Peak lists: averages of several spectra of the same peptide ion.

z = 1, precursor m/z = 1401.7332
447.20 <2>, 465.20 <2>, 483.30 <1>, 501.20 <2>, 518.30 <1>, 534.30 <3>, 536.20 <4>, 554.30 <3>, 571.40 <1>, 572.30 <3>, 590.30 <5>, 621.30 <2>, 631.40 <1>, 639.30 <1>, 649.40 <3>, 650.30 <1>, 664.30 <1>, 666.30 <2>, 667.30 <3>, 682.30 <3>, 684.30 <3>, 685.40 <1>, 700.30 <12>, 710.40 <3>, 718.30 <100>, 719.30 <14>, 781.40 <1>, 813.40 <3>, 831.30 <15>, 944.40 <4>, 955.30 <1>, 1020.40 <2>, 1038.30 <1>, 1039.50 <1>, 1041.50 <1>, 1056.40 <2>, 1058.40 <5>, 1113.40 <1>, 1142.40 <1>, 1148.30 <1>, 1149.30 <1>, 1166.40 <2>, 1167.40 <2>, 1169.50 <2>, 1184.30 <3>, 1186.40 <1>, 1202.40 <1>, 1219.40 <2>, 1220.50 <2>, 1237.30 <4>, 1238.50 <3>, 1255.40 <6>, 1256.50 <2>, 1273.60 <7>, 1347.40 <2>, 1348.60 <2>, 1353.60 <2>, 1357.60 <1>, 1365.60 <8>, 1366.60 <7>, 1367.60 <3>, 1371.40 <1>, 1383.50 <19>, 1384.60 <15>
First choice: GASQNIIPSSTGAAK
Match confidence: 99%
Formula: C58H100N18O22; Monoisotopic mass: 1400.7260 Da; Share of listed intensity explained: 52%; Cleavages seen: 3 of 14; Protein: Glyceraldehyde-3-phosphate dehydrogenase A (gapA, P0A9B2); Organism: Escherichia coli; Order not fixed by the main ion series: G1-N5, P8-K15
Fragment assignments: 718.30 (y8) | 831.30 (y9) | 944.40 (y10) | 700.30 (y8-H2O) | 666.30 (b7-H2O) | 1383.50 (prec-H2O) | 719.30 (y8 M+1)

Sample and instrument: The sample comes from Escherichia coli. Ions fragmented via CID. Fragment tolerance: 0.5 m/z.